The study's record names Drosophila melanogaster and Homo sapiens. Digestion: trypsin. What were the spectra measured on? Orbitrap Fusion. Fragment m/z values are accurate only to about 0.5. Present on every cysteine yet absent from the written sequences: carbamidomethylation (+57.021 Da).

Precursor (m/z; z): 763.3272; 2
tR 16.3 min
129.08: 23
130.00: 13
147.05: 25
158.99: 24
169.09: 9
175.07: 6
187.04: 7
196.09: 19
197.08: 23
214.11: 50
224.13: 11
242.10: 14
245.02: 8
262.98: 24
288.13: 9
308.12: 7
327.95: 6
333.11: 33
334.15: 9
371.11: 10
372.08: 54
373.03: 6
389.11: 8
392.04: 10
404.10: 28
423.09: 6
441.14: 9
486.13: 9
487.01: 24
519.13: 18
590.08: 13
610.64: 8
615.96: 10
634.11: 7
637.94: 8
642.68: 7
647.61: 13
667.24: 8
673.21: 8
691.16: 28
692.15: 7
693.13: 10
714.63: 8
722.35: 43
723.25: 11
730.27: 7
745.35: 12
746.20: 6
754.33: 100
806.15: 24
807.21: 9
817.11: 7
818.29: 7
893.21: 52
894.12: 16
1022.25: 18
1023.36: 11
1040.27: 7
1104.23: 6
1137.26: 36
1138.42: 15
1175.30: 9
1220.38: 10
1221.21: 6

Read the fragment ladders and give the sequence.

The 2+ precursor at m/z 763.3272 corresponds to a neutral mass of 1524.640 Da.

The y-ion series, read from the C-terminus, with a start of 19.018 (water plus a proton):
y1 147.05: +128.03 = K/Q
y2 333.11: +186.06 = W
y3 404.10: +70.99 = A
y4 519.13: +115.03 = D
y5 590.08: +70.95 = A
y6 691.16: +101.08 = T
y7 806.15: +114.99 = D
y8 893.21: +87.06 = S
y9 1022.25: +129.04 = E
y10 1137.26: +115.01 = D
Difference between MH+ and the last y ion: 388.39 = a gap that this step does not resolve

b series, N-terminal residue first, counted from a proton (1.007):
b2 242.10: +241.09 = possibly K/Q + L/I (order not shown)
b3 389.11: +147.01 = possibly F, or M(+15.99)

So far the sequence reads [241.09 Da][147.01 Da]DESDTADAW(K/Q), with masses in place of the unread parts.

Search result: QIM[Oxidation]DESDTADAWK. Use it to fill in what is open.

241.09 = QI (calculated 241.143)
147.01 = M[Oxidation] (calculated 147.035)
The peptide's calculated mass is 1524.640 Da.

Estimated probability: 0.99
Marked peaks: y1 (147.05), imm. W (158.99), a2 (214.11), b2 (242.10), y2 (333.11), b3-H2O (371.11), b3-NH3 (372.08), b3-NH3+i (373.03), b3 (389.11), y3 (404.10), b4-H2O (486.13), b4-NH3 (487.01), y4 (519.13), y5 (590.08), b5-NH3 (615.96), y11^2 (642.68), y6-H2O (673.21), y6 (691.16), parent-H2O^2 (754.33), y7 (806.15), y7+i (807.21), b7-H2O (817.11), y8 (893.21), y8+i (894.12), y9 (1022.25), y9+i (1023.36), b10-H2O (1104.23), y10 (1137.26), y10+i (1138.42), b11-H2O (1175.30)